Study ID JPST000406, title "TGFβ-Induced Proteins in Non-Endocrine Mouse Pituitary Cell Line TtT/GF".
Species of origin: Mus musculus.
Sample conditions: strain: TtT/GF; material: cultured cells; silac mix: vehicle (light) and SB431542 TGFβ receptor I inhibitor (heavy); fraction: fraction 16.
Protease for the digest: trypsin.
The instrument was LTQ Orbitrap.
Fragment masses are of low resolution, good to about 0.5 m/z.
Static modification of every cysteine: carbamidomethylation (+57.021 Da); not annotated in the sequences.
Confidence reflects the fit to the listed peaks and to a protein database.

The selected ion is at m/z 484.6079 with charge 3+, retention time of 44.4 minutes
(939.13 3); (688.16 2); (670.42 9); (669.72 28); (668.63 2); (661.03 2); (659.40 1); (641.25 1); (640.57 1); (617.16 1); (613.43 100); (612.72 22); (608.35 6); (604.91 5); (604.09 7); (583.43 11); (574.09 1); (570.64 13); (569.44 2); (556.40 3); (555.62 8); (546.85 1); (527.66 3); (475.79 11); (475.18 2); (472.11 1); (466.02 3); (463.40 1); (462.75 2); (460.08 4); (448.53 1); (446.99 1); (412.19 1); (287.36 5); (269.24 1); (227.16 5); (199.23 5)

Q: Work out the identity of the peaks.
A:
| m/z | ion |
|---|---|
| 199.23 | a2 |
| 227.16 | b2 |
| 287.36 | y2 |
| 475.18 | b8^2 |
| 555.62 | y9^2 |
| 583.43 | b10^2 |
| 613.43 | y10^2 |
| 661.03 | y11-18^2 |
| 669.72 | y11^2 |

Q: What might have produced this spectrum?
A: ILDWHVANTDK[Label:13C(6)]K[Label:13C(6)]
How sure: confident

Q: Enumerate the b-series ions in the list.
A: b2, b8 and b10.

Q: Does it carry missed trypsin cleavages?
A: None.

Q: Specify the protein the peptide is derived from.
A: Transaldolase (Taldo1, Q93092), residues 193 to 204.

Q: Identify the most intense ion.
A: The signal at m/z 613.43 is annotated y10^2: the last 10 residues (DWHVANTDKK), charge 2+.